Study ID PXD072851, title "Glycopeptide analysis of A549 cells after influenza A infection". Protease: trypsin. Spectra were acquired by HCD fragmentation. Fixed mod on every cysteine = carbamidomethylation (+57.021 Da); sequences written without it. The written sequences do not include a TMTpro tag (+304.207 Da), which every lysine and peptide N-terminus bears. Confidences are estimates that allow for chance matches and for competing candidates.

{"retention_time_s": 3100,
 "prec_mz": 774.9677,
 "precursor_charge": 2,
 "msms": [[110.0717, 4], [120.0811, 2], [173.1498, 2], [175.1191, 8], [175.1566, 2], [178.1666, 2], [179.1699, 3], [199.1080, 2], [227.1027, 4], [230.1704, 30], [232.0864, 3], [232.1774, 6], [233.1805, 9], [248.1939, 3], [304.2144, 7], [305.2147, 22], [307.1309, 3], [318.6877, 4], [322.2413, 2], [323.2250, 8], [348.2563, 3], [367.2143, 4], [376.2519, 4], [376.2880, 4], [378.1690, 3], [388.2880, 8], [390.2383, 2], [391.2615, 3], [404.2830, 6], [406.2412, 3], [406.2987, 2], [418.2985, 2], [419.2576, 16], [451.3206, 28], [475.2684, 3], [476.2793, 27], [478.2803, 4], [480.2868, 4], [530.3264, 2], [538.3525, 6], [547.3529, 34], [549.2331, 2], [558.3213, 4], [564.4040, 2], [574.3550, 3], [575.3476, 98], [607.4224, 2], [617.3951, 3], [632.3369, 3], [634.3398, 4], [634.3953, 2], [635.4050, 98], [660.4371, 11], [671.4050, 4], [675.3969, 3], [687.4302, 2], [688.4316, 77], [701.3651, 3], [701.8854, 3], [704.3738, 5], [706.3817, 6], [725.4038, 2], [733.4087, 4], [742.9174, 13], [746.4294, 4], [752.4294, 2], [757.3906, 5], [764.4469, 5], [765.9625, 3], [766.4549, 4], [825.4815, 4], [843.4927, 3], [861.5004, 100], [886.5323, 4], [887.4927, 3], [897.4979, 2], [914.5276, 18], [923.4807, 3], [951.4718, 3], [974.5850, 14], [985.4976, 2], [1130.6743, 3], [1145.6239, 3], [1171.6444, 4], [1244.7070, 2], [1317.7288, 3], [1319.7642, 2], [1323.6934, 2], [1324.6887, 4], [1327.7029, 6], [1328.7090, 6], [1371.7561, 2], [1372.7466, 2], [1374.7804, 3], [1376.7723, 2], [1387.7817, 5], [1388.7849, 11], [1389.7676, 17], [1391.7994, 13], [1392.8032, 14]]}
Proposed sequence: NGVIPEPSK [99%]
Modifications: only the fixed ones
Chemical formula: C57[13C]14H119N13[15N]4O20
Calculated mass: 1547.9168 Da
Error: +2.6 ppm
Bond coverage: 8 of 8
From protein: Zinc finger CCHC domain-containing protein 7 (ZCCHC7, Q8N3Z6)
Position in protein: 404-412
Species: Homo sapiens
Precursor neutral mass: 1547.921 Da
Order not fixed by the main ion series: none
Assigned peaks:
y5 861.5004
b3 575.3476
y3 635.4050
b4 688.4316
a3 547.3529
y1 451.3206
b2 476.2793
tag ion 305.2147
b6 914.5276
b1 419.2576
y6 974.5850
a4 660.4371
y2 538.3525
y4 764.4469
prec-NH3++ 766.4549
b3-NH3 558.3213
b4-NH3 671.4050
internal-PE 227.1027
a6 886.5323
y5-H2O 843.4927
y8 1130.6743
a1 391.2615
prec-H2O++ 765.9625
y3-H2O 617.3951
b6-NH3 897.4979
internal-PE-CO 199.1080